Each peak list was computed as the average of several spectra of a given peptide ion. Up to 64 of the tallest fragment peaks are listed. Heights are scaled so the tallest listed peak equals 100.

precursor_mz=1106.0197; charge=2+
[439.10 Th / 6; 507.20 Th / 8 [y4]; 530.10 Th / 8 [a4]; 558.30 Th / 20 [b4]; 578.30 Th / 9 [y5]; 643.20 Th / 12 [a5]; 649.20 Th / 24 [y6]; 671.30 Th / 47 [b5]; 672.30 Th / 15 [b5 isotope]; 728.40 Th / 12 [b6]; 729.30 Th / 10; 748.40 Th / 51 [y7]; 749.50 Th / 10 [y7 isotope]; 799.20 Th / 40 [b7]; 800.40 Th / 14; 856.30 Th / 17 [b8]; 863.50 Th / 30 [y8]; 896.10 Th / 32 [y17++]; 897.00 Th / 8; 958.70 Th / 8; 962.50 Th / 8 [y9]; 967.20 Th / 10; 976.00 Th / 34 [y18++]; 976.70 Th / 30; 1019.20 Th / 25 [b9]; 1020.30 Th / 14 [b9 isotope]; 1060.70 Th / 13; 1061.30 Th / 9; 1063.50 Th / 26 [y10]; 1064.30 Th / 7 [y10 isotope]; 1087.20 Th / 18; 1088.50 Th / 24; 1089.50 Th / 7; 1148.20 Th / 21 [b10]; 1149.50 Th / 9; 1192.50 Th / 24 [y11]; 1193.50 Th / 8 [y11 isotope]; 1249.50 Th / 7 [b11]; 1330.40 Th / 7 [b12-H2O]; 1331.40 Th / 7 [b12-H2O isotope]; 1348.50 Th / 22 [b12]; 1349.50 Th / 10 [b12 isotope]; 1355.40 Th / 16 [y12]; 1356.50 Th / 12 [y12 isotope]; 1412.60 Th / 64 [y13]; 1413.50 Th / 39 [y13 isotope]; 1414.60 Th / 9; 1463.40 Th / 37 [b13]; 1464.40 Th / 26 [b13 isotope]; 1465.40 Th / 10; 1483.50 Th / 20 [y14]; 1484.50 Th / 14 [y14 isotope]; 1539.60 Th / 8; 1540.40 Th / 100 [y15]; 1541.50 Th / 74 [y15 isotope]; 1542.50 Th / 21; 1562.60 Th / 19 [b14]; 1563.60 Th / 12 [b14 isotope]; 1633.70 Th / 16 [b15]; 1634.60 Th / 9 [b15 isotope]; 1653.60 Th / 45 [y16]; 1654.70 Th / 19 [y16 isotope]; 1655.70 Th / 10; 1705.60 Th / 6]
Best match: FIC[+57.0215]HLGAGYETVDVAAC[+57.0215]TAR (0.99)
Calculated monoisotopic mass: 2210.0249 Da
Protein's organism: Schizosaccharomyces pombe
Order not shown by the fragments: F1-I2, C17-R20

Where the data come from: The biological material was derived from Schizosaccharomyces pombe. Method used for fragmentation: CID. MS2 resolution: low (0.5 m/z tolerance).